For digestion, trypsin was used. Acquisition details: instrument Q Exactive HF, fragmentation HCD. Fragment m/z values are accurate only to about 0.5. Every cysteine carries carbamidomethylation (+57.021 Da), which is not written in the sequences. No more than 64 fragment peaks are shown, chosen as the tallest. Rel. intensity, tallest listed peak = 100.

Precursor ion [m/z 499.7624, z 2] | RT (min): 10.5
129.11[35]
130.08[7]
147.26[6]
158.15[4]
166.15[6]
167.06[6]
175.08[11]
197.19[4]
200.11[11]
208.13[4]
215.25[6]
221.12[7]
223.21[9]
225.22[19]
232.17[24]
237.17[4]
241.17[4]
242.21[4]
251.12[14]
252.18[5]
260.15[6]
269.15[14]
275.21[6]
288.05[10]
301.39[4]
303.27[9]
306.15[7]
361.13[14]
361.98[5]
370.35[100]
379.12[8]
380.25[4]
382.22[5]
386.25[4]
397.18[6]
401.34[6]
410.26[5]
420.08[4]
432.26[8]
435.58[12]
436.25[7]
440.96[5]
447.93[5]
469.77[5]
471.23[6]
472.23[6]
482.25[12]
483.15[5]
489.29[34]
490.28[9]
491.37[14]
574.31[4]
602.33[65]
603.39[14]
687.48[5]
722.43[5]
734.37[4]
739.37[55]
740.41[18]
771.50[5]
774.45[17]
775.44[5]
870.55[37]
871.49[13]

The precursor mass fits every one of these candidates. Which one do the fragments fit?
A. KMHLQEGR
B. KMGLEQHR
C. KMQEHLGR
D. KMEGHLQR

Answer: A

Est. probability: 99%
Fragment ions: y6^2 370.35, y5 602.33, y6 739.37, y7 870.55, y4 489.29, y2 or a2 232.17, y6 iso1 740.41, y3 361.13, y5 iso1 603.39, y7 iso1 871.49, y7^2 435.58, a4 482.25, y1 175.08, y4 iso1 490.28, b3-18 379.12, y4-17 472.23, y4-18 471.23, b2 260.15, b3 397.18, y6-17 722.43, y1-17 158.15, b2-18 242.21